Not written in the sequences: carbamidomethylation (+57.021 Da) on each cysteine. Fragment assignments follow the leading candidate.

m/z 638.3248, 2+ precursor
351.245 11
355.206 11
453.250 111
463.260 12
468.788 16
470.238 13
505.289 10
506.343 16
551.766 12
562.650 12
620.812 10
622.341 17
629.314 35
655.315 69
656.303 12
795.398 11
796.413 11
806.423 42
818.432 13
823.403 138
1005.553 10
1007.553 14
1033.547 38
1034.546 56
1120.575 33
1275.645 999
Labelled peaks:
355.21 → b3
453.25 → y4
470.24 → b4
551.77 → y11-NH3++
629.31 → precursor-H2O++
655.32 → b6
806.42 → y8
823.40 → b8
1005.55 → a10
1033.55 → b10
1120.58 → b11
1275.65 → precursor
Candidate peptides:
  RTPDANPAPLSH - 99%
PTMs: none
Matched intensity: 87%
Bond coverage: 6 of 11
Source protein: ABC transporter ATP-binding protein (CCNA_02173, A0A0H3C9Q6)
Protein's organism: Caulobacter vibrioides
Order not shown by the fragments: R1-P3, A5-N6, P7-A8, P9-L10

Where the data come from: Sample organism: Caulobacter vibrioides NA1000. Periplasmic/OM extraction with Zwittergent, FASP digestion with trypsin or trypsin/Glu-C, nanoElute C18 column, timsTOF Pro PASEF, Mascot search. Conditions of this sample: strain: NA1000; medium: PYE. The sample was digested using trypsin. The mass spectrometer was timsTOF Pro.